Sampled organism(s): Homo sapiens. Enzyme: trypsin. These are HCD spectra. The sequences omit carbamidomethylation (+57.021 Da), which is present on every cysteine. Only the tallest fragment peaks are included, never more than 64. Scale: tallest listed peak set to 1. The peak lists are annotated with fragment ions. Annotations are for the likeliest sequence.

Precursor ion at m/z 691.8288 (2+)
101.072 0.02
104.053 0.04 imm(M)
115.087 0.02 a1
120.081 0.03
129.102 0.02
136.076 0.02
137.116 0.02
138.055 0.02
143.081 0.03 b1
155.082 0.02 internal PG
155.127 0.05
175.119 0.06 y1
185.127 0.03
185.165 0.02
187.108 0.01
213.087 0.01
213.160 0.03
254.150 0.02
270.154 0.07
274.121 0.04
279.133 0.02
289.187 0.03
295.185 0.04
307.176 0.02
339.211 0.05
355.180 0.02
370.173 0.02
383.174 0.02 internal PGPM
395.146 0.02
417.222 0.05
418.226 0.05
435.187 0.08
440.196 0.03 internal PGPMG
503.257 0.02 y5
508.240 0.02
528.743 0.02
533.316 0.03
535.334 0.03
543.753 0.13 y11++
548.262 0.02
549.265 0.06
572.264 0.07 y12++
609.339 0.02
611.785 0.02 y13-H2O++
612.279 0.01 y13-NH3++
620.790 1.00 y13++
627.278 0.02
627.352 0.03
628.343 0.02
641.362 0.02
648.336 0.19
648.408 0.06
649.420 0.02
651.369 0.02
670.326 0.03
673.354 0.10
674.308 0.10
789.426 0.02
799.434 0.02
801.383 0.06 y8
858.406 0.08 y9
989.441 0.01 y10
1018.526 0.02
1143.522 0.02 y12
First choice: (carb)-VPGPMGPNSGPSSR - 0.99
Mods: carbamylation on the N-terminus
Formula: C56H91N19O20S
Monoisotopic mass: 1381.6408 Da
Mass error: +1.6 ppm
Protein's organism: Homo sapiens
Precursor neutral mass: 1381.643 Da